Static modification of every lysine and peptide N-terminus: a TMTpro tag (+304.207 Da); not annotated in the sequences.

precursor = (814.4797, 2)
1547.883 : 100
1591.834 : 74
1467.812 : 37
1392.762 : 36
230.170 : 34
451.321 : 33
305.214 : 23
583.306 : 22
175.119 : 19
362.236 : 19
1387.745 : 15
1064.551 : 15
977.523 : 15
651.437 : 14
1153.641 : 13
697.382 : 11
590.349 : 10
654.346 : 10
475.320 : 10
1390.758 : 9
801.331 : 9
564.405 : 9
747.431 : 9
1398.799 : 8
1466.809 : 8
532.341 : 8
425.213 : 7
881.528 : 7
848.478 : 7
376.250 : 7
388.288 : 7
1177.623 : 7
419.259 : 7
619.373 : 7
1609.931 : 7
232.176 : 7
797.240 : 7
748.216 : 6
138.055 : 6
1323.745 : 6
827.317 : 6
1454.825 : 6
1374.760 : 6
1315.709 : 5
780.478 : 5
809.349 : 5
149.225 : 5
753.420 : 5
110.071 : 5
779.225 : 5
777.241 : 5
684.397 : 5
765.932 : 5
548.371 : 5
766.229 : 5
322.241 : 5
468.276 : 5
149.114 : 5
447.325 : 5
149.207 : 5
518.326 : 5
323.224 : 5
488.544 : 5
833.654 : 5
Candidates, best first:
* GLGSQTESLK [0.99]
Modifications: only the fixed ones | Chemical formula: C58[13C]14H124N14[15N]4O23 | Mass error: +0.7 ppm | Bonds covered: 9 of 9 | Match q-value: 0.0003 | From protein: Disco interacting protein 2 homolog C (Dip2c, E9PWR4) | Position in protein: 1243-1252 | Observed mass: 1626.945 Da
Fragment assignments:
305.21 tag ion
362.24 b1
447.33 a2
451.32 y1
475.32 b2
532.34 b3
564.41 y2
619.37 b4
651.44 y3
747.43 b5
780.48 y4
848.48 b6
881.53 y5
977.52 b7
1064.55 b8
1153.64 y8

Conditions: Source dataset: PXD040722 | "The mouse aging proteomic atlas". organism=Mus musculus. Recorded for this sample: strain: C57BL/6J; genotype: wild type; mixed in run: ages 6, 15, 24 and 30 months. Digest: trypsin. Run on Orbitrap Fusion Lumos.